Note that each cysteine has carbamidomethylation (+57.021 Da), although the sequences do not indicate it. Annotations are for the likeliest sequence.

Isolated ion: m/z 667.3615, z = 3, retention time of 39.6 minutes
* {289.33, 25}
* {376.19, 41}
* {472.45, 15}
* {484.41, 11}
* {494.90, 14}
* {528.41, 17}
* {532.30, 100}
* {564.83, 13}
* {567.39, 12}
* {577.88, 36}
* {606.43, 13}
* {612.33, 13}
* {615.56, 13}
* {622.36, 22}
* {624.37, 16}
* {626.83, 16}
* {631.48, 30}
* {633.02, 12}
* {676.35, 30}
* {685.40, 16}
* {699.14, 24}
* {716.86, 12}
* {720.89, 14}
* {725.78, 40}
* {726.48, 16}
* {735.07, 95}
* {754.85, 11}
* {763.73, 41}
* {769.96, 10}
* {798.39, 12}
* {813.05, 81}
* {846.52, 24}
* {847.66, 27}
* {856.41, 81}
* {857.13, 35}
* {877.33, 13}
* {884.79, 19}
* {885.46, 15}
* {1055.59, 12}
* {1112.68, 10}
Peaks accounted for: 289.33 (y3 +GGR); 376.19 (y4 +S); 532.30 (y6 +GV); 631.48 (y7 +V); 846.52 (y9 +QS); 622.36 (y13++); 1055.59 (b10); 528.41 (b10++); 577.88 (b11++ +V); 685.40 (b13++ +QS); 735.07 (b14++ +V); 763.73 (b15++ +G); 813.05 (b16++ +V); 856.41 (b17++ +S); 885.46 (b18++ +G); 1112.68 (y12-NH3); 633.02 (b12-H2O++); 847.66 (b17-H2O++)
Likeliest peptide: EGVKVM[+15.9949]PNAIVQSVGVSGGR
Conf.: 99%
Lower-ranked matches: nothing close
Modifications: oxidation on M6; Molecular formula: C84H146N26O28S; Neutral mass: 1999.063 Da

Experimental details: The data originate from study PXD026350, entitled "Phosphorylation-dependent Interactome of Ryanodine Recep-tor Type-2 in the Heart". Organism(s): Mus musculus. The sample: material: heart ventricle lysate. Protease used: trypsin. Fragment spectra were generated by CID and measured on LTQ Orbitrap Discovery. Fragment masses are of low resolution, good to about 0.5 m/z.